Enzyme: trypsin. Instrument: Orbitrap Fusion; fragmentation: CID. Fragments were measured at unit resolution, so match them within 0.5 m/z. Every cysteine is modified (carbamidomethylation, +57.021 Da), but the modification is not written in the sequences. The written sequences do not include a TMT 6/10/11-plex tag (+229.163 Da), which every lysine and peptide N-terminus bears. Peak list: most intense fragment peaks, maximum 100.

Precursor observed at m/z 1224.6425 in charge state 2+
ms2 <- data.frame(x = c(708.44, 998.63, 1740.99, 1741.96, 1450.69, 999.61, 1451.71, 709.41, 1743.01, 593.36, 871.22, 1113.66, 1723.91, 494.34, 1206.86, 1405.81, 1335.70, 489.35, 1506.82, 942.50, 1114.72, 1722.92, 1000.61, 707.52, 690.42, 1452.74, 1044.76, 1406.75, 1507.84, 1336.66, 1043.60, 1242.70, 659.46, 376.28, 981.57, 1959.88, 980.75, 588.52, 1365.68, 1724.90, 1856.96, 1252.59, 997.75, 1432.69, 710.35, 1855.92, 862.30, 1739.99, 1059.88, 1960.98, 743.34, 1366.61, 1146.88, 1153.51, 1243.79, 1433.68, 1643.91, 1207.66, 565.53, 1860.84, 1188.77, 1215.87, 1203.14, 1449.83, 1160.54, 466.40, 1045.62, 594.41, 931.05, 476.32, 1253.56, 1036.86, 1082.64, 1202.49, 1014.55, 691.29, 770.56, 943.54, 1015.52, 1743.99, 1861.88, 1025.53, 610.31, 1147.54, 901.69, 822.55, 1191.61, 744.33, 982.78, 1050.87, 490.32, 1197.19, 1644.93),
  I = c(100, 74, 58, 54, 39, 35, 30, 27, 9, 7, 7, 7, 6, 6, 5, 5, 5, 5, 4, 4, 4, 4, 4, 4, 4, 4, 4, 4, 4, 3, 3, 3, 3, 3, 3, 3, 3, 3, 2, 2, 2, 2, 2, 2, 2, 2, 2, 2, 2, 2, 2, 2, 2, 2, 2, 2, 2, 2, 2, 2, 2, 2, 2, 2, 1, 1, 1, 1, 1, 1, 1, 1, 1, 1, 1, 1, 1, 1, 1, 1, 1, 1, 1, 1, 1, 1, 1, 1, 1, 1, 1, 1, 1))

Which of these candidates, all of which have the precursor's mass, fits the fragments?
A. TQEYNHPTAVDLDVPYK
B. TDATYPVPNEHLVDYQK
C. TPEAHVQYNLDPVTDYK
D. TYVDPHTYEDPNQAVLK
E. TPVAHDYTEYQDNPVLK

Selected: D, TYVDPHTYEDPNQAVLK.

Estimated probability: 99%
Peak annotations: {"376.28": "y1", "489.35": "y2", "588.52": "y3", "659.46": "y4", "998.63": "y7", "1113.66": "y8", "1242.70": "y9", "1405.81": "y10", "1506.82": "y11", "1740.99": "y13", "871.22": "y13++", "1855.92": "y14", "494.34": "b2", "593.36": "b3", "708.44": "b4", "942.50": "b6", "1043.60": "b7", "1335.70": "b9", "1450.69": "b10", "1860.84": "b14", "1959.88": "b15", "981.57": "y7-NH3", "1722.92": "y13-H2O", "1723.91": "y13-NH3", "690.42": "b4-H2O", "1432.69": "b10-H2O", "490.32": "y2 M+1", "594.41": "b3 M+1", "691.29": "b4-H2O M+1", "709.41": "b4 M+1", "943.54": "b6 M+1", "999.61": "y7 M+1", "1114.72": "y8 M+1", "1243.79": "y9 M+1", "1336.66": "b9 M+1", "1406.75": "y10 M+1", "1433.68": "b10-H2O M+1", "1451.71": "b10 M+1", "1507.84": "y11 M+1", "1724.90": "y13-NH3 M+1", "1741.96": "y13 M+1", "1856.96": "y14 M+1", "1861.88": "b14 M+1", "1960.98": "b15 M+1"}